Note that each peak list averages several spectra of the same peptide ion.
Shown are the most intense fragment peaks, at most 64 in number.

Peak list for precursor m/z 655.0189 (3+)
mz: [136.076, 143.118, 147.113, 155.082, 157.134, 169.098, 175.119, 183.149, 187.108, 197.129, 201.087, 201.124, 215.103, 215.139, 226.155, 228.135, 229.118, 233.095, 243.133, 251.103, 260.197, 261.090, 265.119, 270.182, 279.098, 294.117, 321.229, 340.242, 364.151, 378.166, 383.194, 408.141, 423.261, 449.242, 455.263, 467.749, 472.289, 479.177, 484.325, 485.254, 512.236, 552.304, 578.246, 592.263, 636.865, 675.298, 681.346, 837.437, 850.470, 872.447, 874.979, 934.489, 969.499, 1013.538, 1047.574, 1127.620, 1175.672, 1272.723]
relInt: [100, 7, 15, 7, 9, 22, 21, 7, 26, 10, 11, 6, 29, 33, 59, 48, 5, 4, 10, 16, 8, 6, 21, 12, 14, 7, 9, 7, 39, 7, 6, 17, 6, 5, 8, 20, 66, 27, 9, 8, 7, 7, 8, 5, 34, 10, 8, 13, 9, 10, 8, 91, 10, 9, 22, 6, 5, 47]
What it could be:
- VDYEAIPKLPGVEEYIK (confident)
Modifications: none | Share of listed intensity explained: 64% | From protein: Selenide, water dikinase (selD, P16456) | Protein positions: 250-266 | Organism: Escherichia coli
Labelled peaks: 147.113: y1 | 260.197: y2 | 423.261: y3 | 552.304: y4 | 681.346: y5 | 837.437: y7 | 934.489: y8 | 467.749: y8^2 | 1047.574: y9 | 1175.672: y10 | 1272.723: y11 | 636.865: y11^2 | 874.979: y15^2 | 215.103: b2 | 378.166: b3 | 578.246: b5 | 187.108: a2 | 155.082: int. PG | 201.087: int. EA | 201.124: int. VE-CO | 226.155: int. PK | 229.118: int. VE | 251.103: int. DY-CO | 279.098: int. DY | 364.151: int. YEA | 383.194: int. PGVE | 408.141: int. DYE | 479.177: int. DYEA | 512.236: int. PGVEE | 675.298: int. PGVEEY | 136.076: imm(Y)

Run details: Biological source: Escherichia coli. Ions fragmented via HCD.